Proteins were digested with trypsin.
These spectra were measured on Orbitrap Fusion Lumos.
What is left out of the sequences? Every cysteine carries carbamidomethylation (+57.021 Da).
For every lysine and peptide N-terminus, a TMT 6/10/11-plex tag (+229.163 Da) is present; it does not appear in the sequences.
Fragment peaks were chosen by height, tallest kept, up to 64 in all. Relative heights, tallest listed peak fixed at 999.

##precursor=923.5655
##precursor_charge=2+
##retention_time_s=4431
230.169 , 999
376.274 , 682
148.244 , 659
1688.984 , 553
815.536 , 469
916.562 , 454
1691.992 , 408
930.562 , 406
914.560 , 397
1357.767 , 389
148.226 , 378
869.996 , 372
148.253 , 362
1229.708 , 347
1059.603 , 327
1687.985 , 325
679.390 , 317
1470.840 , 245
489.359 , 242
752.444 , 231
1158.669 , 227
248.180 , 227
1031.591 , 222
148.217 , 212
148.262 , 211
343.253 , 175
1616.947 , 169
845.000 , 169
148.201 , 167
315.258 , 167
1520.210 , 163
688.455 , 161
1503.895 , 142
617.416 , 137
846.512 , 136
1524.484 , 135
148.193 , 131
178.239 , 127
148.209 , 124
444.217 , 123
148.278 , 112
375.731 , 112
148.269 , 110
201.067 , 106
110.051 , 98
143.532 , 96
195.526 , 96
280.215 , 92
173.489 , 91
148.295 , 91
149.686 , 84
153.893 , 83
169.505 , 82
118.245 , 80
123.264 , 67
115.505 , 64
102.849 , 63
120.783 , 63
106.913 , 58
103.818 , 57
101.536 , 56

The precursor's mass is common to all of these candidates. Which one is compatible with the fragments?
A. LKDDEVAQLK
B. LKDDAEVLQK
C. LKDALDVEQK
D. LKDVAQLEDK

Choose A, LKDDEVAQLK.

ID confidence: high, 99%
Fragment annotation: y1 (376.27), y2 (489.36), y3 (617.42), y4 (688.46), y6 (916.56), y7 (1031.59), y9++ (752.44), b1 (343.25), b3 (815.54), b4 (930.56), b5 (1059.60), b6 (1158.67), b7 (1229.71), b8 (1357.77), b8++ (679.39), b9 (1470.84), a1 (315.26), precursor-H2O++ (914.56), tag ion (230.17)